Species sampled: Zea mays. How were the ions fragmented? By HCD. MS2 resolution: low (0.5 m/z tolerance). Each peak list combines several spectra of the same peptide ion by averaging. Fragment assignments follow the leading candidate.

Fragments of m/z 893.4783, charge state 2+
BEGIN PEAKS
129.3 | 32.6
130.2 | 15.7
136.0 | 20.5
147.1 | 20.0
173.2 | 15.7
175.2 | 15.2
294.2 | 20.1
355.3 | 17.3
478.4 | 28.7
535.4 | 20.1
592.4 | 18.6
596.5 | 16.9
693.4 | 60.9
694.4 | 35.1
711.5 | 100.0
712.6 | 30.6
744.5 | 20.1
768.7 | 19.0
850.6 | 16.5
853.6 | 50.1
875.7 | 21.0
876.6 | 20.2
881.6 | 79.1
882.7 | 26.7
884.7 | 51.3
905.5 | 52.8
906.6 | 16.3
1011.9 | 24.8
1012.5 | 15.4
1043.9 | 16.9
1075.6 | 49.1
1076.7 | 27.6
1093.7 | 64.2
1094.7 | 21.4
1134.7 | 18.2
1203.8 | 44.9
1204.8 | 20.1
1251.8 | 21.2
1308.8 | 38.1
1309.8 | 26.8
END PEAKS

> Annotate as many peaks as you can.
147.1: y1 +K | 294.2: y2 +F | 478.4: y4 +PS | 535.4: y5 +G | 592.4: y6 +G | 693.4: y7 +T | 905.5: y9 +PD | 1075.6: y11 +GL | 596.5: b6 | 711.5: b7 +D | 768.7: b8 +G | 881.6: b9 +L | 1093.7: b11 +PD | 1251.8: b13 +TG | 1308.8: b14 +G | 129.3: a1 | 884.7: p-H2O++ | 694.4: y7 isotope | 712.6: b7 isotope | 882.7: b9 isotope | 906.6: y9 isotope | 1094.7: b11 isotope | 1309.8: b14 isotope

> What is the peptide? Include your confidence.
RLAAAIDGLPDTGGPSFK
Confidence in the match: 99%